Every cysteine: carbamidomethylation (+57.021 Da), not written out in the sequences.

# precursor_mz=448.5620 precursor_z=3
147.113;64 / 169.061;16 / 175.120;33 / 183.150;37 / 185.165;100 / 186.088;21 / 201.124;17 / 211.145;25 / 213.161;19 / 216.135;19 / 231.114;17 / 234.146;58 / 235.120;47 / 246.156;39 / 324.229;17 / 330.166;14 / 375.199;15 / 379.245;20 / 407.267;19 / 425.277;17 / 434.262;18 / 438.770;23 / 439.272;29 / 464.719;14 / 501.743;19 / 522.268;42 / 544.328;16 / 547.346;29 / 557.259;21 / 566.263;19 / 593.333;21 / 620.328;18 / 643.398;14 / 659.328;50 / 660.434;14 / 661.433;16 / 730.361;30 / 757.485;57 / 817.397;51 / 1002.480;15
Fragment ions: y1 at 175.120, a2 at 185.165, internal-GQ at 186.088, b2 at 213.161, y2 at 246.156, y5^2 at 330.166, y3 at 375.199, y8-NH3^2 at 464.719, y9^2 at 501.743, y4 at 522.268, y10-H2O^2 at 557.259, y10^2 at 566.263, y5 at 659.328, y6 at 730.361, y7 at 817.397, y9 at 1002.480
Rank 1: IVEGQSAHFEAR
Assignment confidence: low
Lower-ranked matches: LVEGQSAHFEAR (low)
Observed mass: 1342.664 Da

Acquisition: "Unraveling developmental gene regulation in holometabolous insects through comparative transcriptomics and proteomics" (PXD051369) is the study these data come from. Sample organism: Bombyx mori. Sample details: material: whole animal; time: pupa, day 3 post-pupation; stage: pupa. Cleaved with trypsin. Fragmentation: HCD; instrument: Orbitrap Exploris 480.